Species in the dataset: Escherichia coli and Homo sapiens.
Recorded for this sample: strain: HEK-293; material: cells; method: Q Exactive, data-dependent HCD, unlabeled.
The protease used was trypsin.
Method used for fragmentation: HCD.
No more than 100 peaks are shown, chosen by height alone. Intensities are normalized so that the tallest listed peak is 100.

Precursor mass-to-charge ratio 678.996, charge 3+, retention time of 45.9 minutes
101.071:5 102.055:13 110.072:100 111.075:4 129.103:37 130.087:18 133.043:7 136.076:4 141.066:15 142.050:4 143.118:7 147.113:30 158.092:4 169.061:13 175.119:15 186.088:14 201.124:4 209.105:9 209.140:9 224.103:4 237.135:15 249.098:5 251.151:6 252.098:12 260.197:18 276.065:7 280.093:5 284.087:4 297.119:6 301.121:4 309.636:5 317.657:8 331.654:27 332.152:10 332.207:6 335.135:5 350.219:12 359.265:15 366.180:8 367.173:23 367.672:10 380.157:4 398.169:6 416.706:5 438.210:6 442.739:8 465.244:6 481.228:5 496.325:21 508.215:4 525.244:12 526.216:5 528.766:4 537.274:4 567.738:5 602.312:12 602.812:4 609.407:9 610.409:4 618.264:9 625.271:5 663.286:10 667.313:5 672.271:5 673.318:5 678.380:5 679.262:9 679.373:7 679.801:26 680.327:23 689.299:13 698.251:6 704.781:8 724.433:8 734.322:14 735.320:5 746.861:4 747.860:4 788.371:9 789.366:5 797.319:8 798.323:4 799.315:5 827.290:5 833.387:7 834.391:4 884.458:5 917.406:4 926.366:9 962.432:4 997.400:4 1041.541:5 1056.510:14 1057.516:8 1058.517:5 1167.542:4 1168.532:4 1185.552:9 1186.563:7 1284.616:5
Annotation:
147.113,y1
260.197,y2
359.265,y3
496.325,y4
609.407,y5
724.433,y6
884.458,y7
442.739,y7 2+
1056.510,y9
528.766,y9 2+
1185.552,y10
1284.616,y11
746.861,y13 2+
186.088,b1
129.103,y1-H2O
130.087,y1-NH3
1167.542,y10-H2O
1168.532,y10-NH3
297.119,b2-NH3
398.169,b3-NH3
525.244,b4-H2O
526.216,b4-NH3
663.286,b5-NH3
331.654,b5-H2O 2+
734.322,b6-NH3
367.173,b6-H2O 2+
833.387,b7-NH3
416.706,b7-H2O 2+
962.432,b8-NH3
481.228,b8-H2O 2+
567.738,b10-NH3 2+
704.781,b12-H2O 2+
158.092,a1
673.318,prec-NH3 3+
209.140,int HV-CO
237.135,int HV
251.151,int IH
276.065,int DC[Carbamidomethyl]
350.219,int IHV
438.210,int TQHA
465.244,int DIHV
101.071,immonium Q
102.055,immonium E
110.072,immonium H
133.043,immonium C(cam)
111.075,immonium H isotope
367.672,b6-H2O 2+ isotope
610.409,y5 isotope
735.320,b6-NH3 isotope
834.391,b7-NH3 isotope
1057.516,y9 isotope
1058.517,y9 2nd isotope
1186.563,y10 isotope
Proposed sequence: [Carbamidomethyl]-QQTQHAVEGDC[Carbamidomethyl]DIHVLK (confidence 55%)
Observed mass: 2033.966 Da